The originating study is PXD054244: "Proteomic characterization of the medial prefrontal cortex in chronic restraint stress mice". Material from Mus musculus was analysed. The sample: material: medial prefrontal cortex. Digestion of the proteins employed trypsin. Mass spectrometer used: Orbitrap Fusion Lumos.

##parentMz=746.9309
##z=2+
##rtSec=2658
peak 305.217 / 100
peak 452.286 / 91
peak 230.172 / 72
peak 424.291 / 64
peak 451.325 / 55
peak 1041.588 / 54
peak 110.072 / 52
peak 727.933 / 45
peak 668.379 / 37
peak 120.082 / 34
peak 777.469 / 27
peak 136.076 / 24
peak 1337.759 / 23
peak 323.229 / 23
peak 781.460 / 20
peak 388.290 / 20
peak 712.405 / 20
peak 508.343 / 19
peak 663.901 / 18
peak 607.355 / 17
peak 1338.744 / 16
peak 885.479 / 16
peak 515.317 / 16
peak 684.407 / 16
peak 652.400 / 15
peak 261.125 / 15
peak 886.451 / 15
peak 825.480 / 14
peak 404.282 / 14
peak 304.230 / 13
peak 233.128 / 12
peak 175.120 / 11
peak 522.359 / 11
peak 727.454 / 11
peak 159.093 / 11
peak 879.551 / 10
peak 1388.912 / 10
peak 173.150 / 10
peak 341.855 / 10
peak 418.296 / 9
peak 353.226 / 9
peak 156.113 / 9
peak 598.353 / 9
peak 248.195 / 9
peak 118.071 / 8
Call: (tmtpro)-FPYLC(cam)GK(tmtpro)
Match confidence: 99%
Calculated mass: 1491.8405 Da; Precursor mass error: +4.5 ppm; Backbone bonds with an ion: 5 of 6; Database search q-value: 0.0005; Observed mass: 1491.847 Da; Order taken from the database: P2-Y3
Ion assignments:
305.22,whole tag
452.29,b1
424.29,a1
451.33,y1
1041.59,y6
668.38,y3
120.08,Imm-F
136.08,Imm-Y
781.46,y4
712.41,b3
508.34,y2
684.41,a3
261.13,PY internal
825.48,b4
233.13,PY-CO internal